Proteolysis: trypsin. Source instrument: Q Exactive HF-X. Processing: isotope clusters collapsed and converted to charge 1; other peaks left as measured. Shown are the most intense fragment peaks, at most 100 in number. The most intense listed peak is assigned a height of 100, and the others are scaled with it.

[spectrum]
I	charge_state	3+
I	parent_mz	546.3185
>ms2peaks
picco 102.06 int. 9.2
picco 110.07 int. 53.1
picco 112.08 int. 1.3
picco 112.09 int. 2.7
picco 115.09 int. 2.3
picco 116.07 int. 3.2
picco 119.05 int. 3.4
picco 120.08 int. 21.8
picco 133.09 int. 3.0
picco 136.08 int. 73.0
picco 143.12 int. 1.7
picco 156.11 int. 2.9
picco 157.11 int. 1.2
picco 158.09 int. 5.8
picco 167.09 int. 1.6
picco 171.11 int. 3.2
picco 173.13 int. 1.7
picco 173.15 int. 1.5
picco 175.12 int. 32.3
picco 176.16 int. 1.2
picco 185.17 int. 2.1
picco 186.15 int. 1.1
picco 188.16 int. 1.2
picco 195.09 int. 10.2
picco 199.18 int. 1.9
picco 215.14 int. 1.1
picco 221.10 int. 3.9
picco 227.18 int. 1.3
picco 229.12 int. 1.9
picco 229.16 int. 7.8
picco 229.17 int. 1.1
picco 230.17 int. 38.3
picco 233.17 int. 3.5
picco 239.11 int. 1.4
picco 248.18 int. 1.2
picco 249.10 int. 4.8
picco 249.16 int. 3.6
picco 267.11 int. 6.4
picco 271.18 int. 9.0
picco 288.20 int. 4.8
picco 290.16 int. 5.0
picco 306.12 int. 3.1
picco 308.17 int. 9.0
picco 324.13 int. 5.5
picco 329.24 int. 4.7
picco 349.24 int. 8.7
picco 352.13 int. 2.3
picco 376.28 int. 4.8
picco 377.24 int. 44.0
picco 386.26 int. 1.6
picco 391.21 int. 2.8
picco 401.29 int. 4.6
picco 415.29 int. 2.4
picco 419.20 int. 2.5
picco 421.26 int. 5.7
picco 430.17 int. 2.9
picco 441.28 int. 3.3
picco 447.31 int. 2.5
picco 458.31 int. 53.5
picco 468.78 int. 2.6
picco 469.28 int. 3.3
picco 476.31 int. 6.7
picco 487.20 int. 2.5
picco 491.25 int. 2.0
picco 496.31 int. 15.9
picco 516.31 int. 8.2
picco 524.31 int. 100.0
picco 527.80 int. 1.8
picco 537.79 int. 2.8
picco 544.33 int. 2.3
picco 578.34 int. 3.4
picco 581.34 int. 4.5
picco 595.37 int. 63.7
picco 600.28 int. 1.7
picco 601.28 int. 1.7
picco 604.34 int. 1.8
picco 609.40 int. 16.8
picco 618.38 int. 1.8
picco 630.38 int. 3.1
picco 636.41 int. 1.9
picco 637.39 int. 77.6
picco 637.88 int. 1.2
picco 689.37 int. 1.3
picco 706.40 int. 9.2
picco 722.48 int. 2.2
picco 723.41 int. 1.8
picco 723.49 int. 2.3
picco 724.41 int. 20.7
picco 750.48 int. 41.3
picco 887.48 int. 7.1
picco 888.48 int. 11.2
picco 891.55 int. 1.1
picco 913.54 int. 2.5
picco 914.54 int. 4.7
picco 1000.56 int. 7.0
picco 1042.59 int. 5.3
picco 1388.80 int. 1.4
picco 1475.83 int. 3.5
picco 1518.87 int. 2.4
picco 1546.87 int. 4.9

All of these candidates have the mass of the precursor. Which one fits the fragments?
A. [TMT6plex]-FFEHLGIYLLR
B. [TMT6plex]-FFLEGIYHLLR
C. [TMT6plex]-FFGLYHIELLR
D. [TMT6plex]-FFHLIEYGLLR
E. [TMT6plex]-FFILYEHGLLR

The answer is E, [TMT6plex]-FFILYEHGLLR.

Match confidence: confident, 99%
Fragment annotation: 524.31 [b2], 637.39 [b3], 136.08 [Y immonium], 595.37 [y5], 458.31 [y4], 110.07 [H immonium], 377.24 [b1], 750.48 [b4], 230.17 [tag ion], 175.12 [y1], 120.08 [F immonium], 724.41 [y6], 609.40 [a3], 496.31 [a2], 195.09 [HG internal], 706.40 [y6-H2O], 102.06 [E immonium], 271.18 [y2-NH3], 308.17 [HGL internal], 349.24 [a1], 887.48 [y7], 1000.56 [y8], 267.11 [EH internal], 158.09 [y1-NH3], 421.26 [HGLL internal], 324.13 [EHG internal], 1042.59 [b6], 288.20 [y2], 249.10 [EH-H2O internal], 401.29 [y3], 578.34 [y5-NH3], 441.28 [y4-NH3], 171.11 [GL internal], 306.12 [EHG-H2O internal], 430.17 [YEH internal], 112.09 [R-NH3 immonium], 913.54 [b5], 487.20 [YEHG internal], 722.48 [a4], 199.18 [IL-CO internal], 143.12 [GL-CO internal], 167.09 [HG-CO internal], 239.11 [EH-CO internal], 227.18 [IL internal], 157.11 [y1-H2O]